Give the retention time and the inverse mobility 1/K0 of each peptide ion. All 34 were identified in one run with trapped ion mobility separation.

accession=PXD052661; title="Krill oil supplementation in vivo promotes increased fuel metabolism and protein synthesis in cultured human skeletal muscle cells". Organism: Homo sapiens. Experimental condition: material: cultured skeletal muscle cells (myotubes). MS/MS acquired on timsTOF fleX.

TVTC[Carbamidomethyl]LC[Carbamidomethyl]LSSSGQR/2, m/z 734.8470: 19.6 min, 1/K0 0.901
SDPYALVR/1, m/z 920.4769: 19.1 min, 1/K0 1.272
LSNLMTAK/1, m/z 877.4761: 14.2 min, 1/K0 1.248
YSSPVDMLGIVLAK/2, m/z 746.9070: 53.1 min, 1/K0 0.925
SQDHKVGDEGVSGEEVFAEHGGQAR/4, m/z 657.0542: 14.7 min, 1/K0 0.860
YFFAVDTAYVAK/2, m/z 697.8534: 35.7 min, 1/K0 0.927
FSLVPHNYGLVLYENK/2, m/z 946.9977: 37.1 min, 1/K0 1.056
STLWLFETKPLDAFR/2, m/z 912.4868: 48.8 min, 1/K0 1.044
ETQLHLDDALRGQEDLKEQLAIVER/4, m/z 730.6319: 36.4 min, 1/K0 0.868
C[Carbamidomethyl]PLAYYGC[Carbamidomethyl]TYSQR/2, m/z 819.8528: 21.2 min, 1/K0 0.971
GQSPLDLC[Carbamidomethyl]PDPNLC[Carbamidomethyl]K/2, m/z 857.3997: 30.0 min, 1/K0 0.975
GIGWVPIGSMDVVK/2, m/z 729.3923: 43.8 min, 1/K0 0.921
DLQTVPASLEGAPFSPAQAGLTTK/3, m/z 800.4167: 43.4 min, 1/K0 0.878
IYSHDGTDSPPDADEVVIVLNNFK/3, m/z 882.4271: 45.9 min, 1/K0 0.895
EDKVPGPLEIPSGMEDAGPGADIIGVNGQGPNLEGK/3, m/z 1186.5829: 44.8 min, 1/K0 1.021
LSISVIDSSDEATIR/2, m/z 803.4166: 32.4 min, 1/K0 0.956
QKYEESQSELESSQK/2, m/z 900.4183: 8.5 min, 1/K0 0.995
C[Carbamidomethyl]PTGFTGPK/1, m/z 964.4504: 11.2 min, 1/K0 1.264
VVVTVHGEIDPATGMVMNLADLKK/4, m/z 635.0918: 38.7 min, 1/K0 0.903
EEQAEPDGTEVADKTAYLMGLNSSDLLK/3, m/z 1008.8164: 44.2 min, 1/K0 0.990
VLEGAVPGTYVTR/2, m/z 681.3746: 24.1 min, 1/K0 0.887
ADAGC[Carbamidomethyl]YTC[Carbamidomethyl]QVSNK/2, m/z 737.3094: 10.2 min, 1/K0 0.905
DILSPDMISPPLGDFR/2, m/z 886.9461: 52.3 min, 1/K0 1.012
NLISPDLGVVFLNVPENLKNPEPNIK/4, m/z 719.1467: 53.4 min, 1/K0 0.885
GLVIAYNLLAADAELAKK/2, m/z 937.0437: 44.2 min, 1/K0 1.103
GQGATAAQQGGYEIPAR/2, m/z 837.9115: 16.1 min, 1/K0 0.937
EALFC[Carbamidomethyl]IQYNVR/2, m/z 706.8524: 34.5 min, 1/K0 0.908
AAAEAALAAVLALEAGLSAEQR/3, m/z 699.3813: 60.1 min, 1/K0 0.896
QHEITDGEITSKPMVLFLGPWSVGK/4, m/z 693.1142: 46.8 min, 1/K0 0.868
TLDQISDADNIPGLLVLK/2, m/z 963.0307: 49.8 min, 1/K0 1.059
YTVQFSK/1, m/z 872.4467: 15.3 min, 1/K0 1.232
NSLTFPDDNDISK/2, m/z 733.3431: 24.7 min, 1/K0 0.943
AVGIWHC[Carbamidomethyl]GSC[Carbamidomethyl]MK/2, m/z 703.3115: 16.1 min, 1/K0 0.902
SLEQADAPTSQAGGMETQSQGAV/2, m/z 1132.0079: 23.7 min, 1/K0 1.094